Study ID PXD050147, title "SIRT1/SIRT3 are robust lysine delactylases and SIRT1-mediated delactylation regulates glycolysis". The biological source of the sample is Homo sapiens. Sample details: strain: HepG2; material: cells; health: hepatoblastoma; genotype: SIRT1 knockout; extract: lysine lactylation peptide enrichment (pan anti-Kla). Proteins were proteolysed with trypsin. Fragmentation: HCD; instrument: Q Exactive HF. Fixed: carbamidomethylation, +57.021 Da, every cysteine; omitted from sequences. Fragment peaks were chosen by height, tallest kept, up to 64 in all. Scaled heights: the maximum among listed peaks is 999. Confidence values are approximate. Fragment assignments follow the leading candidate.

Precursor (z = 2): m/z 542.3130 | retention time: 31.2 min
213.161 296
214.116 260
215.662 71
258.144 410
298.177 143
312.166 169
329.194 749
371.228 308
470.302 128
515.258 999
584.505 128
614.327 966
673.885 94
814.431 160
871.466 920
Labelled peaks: 329.194 y3 +PGR | 515.258 y5 +GE | 614.327 y6 +V | 871.466 y8 +GK[Lactyl] | 213.161 b2 +VL | 470.302 b4 +GK[Lactyl] | 312.166 y3-NH3 | 258.144 internal GK[Lactyl] | 371.228 internal LGK[Lactyl]
Best match: VLGK[Lactyl]VGEPGR, highly likely, 90%
PTMs: lactylation on K4
Elemental formula: C47H82N14O15
Mass error: +2.8 ppm
Explained intensity: 85%
Bonds covered: 4 of 9
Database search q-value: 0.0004
Organism: Homo sapiens
Observed mass: 1082.611 Da
Order not fixed by the main ion series: V1-L2, G3-K4, G6-E7, P8-R10